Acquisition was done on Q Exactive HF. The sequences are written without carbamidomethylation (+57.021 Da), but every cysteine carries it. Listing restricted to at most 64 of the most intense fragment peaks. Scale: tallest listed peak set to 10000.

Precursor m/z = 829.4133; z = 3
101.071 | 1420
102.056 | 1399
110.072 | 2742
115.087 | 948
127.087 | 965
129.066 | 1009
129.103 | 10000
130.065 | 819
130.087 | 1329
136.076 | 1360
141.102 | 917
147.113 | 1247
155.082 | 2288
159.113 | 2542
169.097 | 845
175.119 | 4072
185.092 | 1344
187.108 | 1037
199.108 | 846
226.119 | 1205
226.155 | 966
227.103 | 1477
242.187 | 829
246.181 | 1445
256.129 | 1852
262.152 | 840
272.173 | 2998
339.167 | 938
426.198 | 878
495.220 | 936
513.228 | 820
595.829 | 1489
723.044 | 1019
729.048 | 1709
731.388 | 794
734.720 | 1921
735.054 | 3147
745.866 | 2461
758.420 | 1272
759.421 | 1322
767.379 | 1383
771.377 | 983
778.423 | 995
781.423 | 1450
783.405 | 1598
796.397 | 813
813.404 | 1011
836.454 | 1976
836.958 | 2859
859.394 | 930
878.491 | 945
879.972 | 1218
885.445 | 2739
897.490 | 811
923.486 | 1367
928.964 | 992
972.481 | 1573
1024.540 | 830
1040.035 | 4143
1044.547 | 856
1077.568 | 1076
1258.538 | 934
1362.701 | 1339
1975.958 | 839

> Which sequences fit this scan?
* SVPGTTSSPLVGDIS(ph)PKSSPHEVK | 0.95

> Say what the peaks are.
102.056: immonium E
110.072: immonium H
129.103: y1-H2O
130.087: y1-NH3
147.113: y1
159.113: a2
169.097: b2-H2O
187.108: b2
246.181: y2
256.129: int PGT
595.829: y11-H3PO4++
731.388: y14-H3PO4++
767.379: y22+++
771.377: y14-H2O++
783.405: y7
836.454: y16-H3PO4++
836.958: y16-H3PO4++ isotope
879.972: y17-H3PO4++
885.445: y16++
923.486: y18-H3PO4++
928.964: y17++
972.481: y18++
1024.540: y20-H3PO4++
1077.568: y10-H3PO4
1362.701: y13-H3PO4